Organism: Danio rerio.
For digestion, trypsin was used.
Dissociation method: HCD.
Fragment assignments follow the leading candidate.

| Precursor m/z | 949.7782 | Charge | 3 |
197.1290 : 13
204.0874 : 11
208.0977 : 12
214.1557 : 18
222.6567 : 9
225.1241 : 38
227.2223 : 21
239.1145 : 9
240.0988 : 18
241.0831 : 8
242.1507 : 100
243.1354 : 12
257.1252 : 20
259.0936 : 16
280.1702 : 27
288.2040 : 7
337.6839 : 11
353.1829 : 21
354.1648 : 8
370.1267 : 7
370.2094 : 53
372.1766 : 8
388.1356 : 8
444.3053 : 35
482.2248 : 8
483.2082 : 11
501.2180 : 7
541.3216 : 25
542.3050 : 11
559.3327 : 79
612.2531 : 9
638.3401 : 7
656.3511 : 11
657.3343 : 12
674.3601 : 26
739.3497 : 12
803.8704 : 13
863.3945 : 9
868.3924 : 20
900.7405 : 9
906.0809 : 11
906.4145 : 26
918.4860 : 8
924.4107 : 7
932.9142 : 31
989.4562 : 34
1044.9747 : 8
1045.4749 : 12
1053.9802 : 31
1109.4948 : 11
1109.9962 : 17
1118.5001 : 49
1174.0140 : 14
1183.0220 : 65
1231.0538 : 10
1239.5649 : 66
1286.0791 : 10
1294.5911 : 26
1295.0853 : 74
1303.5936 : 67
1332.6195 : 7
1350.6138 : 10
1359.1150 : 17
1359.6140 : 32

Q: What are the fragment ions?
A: 214.1557: a2, 222.6567: y3^2, 225.1241: b2-17, 241.0831: int. EE-18, 242.1507: b2, 243.1354: int. LE, 257.1252: int. QQ, 259.0936: int. EE, 280.1702: y4^2, 288.2040: y2, 337.6839: y5^2, 353.1829: b3-17, 354.1648: int. LEE-18, 370.1267: int. EEE-18, 370.2094: b3, 372.1766: int. LEE, 388.1356: int. EEE, 444.3053: y3, 501.2180: int. LEEE, 541.3216: y4-18, 542.3050: y4-17, 559.3327: y4, 656.3511: y5-18, 657.3343: y5-17, 674.3601: y5, 739.3497: y12^2, 803.8704: y13^2, 868.3924: y14^2, 918.4860: y7, 932.9142: y15^2, 989.4562: y16^2, 1044.9747: y17-18^2, 1045.4749: y17-17^2, 1053.9802: y17^2, 1109.4948: y18-18^2, 1109.9962: y18-17^2, 1118.5001: y18^2, 1174.0140: y19-18^2, 1183.0220: y19^2, 1231.0538: y20-17^2, 1239.5649: y20^2, 1294.5911: y21-18^2, 1295.0853: y21-17^2, 1303.5936: y21^2, 1332.6195: y11-17, 1359.1150: y22-17^2, 1359.6140: y22-17^2+i

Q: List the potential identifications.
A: IQQLEEELEEEQGNMEMLN[Deamidated]DRLR
Match probability: 0.99

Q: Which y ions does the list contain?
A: y2, y3, y4, y5, y7, y12, y13, y14, y15, y16, y17, y18, y19, y20 and y21.

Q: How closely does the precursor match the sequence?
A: Computed m/z 949.7760, giving +2.3 ppm error.